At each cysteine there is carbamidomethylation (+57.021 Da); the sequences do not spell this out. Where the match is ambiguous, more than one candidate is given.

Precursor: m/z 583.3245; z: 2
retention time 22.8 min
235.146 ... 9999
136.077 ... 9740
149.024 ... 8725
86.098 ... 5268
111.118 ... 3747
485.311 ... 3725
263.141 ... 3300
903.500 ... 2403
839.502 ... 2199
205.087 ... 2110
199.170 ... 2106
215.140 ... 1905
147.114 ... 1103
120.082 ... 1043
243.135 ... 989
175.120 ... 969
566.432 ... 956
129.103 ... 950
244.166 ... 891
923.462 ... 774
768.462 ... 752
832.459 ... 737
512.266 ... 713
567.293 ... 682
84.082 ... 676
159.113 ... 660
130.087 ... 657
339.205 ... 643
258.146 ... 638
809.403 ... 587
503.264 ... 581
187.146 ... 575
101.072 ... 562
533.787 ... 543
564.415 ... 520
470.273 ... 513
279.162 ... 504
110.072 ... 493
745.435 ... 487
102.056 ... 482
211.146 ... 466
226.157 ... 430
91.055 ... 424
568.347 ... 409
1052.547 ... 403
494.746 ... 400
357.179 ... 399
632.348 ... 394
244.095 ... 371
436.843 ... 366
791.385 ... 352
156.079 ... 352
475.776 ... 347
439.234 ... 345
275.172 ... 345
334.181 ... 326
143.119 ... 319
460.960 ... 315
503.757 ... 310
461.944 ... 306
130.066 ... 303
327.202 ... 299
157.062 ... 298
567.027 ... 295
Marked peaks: 147.114 [y1]; 275.172 [y2]; 485.311 [y4]; 632.348 [y5]; 745.435 [y6]; 832.459 [y7]; 903.500 [y8]; 263.141 [b2]; 334.181 [b3]; 129.103 [y1-H2O]; 130.087 [y1-NH3]; 258.146 [y2-NH3]; 568.347 [y5-CH4SO]; 768.462 [y7-CH4SO]; 839.502 [y8-CH4SO]; 235.146 [a2]; 211.146 [internal PL]; 339.205 [internal PLQ]; 84.082 [imm. K-NH3]; 86.098 [imm. L/I]; 101.072 [imm. Q]; 136.077 [imm. Y]
Interpretation: YVASLM(+15.99)PLQK
Posterior probability: 99%
PTMs: oxidation on M6
Molecular formula: C53H88N12O15S
Monoisotopic mass: 1164.6213 Da
Share of listed intensity explained: 55%
Bonds covered: 7 of 9
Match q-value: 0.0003

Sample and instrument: Digest: trypsin. Instrument for these spectra: Q Exactive.